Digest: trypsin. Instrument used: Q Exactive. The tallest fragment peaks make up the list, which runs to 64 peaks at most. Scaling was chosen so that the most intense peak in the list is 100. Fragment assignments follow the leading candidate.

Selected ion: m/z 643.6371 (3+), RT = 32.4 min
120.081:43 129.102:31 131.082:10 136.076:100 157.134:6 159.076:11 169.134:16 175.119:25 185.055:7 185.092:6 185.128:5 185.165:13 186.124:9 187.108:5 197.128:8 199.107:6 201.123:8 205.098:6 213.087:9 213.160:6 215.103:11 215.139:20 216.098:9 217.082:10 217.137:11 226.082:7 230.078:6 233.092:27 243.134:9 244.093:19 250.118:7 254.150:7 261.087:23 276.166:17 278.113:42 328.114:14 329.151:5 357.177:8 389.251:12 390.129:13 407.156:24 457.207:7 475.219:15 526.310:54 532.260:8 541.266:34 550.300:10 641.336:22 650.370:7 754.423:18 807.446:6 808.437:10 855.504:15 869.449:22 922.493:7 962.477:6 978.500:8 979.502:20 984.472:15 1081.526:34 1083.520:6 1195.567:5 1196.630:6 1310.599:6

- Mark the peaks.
  136.076 [immonium Y], 175.119 [y1], 185.092 [internal PD-CO], 185.165 [internal IV-CO], 186.124 [y3-H2O^2], 187.108 [internal VD-CO], 197.128 [internal IT-H2O], 213.087 [internal PD], 213.160 [internal IV], 215.103 [internal VD], 215.139 [internal IT], 216.098 [internal NE-CO], 226.082 [internal NE-H2O], 230.078 [internal DN], 243.134 [internal EI], 244.093 [internal NE], 250.118 [a2], 261.087 [b2-NH3], 276.166 [y2], 278.113 [b2], 328.114 [internal PDD], 357.177 [internal NEI], 389.251 [y3], 390.129 [b3-NH3], 407.156 [b3], 526.310 [y4], 532.260 [y9-H2O^2], 541.266 [y9^2], 641.336 [y5], 754.423 [y6], 869.449 [y7], 984.472 [y8], 1081.526 [y9], 1195.567 [y10], 1310.599 [y11]

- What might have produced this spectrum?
  - YNEIVDNPDDIDHITR (confidence 0.99)

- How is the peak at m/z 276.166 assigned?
  m/z 276.166 = y2; the last 2 residues (TR), charge 1+.

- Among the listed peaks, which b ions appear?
  b2 and b3.

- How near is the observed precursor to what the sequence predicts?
  Theory gives m/z 643.6377; the error is then -0.9 ppm.

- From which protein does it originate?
  Hemerythrin-like domain-containing protein (AA0117_g5087, A0A4Q4NJS2, Alternaria alternata), residues 55 to 70 (shared; other genes: 1).